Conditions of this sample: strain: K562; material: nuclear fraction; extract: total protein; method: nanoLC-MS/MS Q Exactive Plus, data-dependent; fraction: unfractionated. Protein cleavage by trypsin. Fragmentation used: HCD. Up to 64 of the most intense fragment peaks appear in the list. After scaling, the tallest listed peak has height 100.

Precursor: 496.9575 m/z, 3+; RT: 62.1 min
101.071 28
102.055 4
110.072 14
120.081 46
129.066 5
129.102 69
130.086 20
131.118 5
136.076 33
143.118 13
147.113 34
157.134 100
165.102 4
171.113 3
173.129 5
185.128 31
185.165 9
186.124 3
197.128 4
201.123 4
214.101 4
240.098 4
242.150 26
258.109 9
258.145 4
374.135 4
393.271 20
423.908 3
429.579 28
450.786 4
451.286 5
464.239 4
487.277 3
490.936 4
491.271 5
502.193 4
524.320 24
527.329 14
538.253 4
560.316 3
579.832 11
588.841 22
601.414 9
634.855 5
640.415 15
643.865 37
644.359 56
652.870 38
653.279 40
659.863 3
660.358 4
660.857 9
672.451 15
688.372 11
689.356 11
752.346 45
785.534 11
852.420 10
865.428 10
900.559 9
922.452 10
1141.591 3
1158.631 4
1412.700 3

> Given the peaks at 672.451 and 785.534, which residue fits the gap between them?
The gap amounts to 113.083; the matching residue is leucine or isoleucine (L/I) at residue mass 113.084.

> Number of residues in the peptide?
Its length is 13 residues.

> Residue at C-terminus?
K, that is, lysine.

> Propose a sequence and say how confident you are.
ALQEFDLALRGKK
Probability correct: 99%

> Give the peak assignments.
157.134 (a2); 129.102 (y1-H2O); 644.359 (y11-NH3^2); 120.081 (immonium F); 652.870 (y11^2); 643.865 (y11-H2O^2); 147.113 (y1); 185.128 (b2); 101.071 (immonium Q); 242.150 (int(LQ)); 524.320 (y9^2); 588.841 (y10^2); 393.271 (y7^2); 130.086 (y1-NH3); 672.451 (y6); 579.832 (y10-H2O^2); 785.534 (y7); 601.414 (y5); 258.109 (int(QE)); 900.559 (y8); 451.286 (y8^2 isotope); 450.786 (y8^2); 102.055 (immonium E); 240.098 (int(QE-H2O)); 186.124 (int(GK))

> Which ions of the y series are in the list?
y1, y5, y6, y7, y8, y9, y10 and y11.

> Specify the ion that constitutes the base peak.
The signal at m/z 157.134 is annotated a2: the first 2 residues (AL), charge 1+, minus CO.